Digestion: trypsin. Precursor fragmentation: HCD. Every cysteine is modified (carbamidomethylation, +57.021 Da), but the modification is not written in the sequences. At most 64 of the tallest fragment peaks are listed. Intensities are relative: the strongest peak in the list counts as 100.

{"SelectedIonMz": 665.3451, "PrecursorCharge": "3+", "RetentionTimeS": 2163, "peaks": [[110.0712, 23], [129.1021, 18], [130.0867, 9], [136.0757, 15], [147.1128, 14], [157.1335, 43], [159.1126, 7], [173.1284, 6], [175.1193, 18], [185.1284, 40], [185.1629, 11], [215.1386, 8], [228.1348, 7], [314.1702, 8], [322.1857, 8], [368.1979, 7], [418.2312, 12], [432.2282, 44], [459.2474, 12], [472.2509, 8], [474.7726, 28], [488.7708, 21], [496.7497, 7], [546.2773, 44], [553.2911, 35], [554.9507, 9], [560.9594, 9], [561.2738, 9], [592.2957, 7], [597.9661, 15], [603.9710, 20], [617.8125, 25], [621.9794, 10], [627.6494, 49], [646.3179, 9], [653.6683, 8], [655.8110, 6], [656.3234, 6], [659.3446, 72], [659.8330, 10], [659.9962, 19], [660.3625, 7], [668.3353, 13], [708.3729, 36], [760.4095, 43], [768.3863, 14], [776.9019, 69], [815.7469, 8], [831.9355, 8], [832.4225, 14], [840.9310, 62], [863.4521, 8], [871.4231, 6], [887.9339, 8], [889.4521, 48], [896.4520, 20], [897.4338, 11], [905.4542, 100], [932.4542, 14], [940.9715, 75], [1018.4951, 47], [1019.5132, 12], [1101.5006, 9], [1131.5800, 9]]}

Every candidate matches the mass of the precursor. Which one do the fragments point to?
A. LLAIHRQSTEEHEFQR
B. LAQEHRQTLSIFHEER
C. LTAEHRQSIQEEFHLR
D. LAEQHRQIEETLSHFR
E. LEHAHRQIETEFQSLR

D.

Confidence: firm
Ion assignments: {"y1": 175.1193, "y2": 322.1857, "y3": 459.2474, "y4": 546.2773, "y6": 760.4095, "y7": 889.4521, "y8": 1018.4951, "y9": 1131.5800, "y11++": 708.3729, "y12++": 776.9019, "y13++": 840.9310, "y13+++": 560.9594, "y14++": 905.4542, "y14+++": 603.9710, "y15++": 940.9715, "y15+++": 627.6494, "b2": 185.1284, "b3": 314.1702, "b6++": 368.1979, "b7": 863.4521, "b7++": 432.2282, "b8++": 488.7708, "b9++": 553.2911, "b10++": 617.8125, "b11++": 668.3353, "y13-NH3++": 832.4225, "y14-H2O++": 896.4520, "y15-NH3++": 932.4542, "b5-H2O": 561.2738, "a2": 157.1335, "precursor-H2O+++": 659.3446, "internal TL": 215.1386, "immonium H": 110.0712}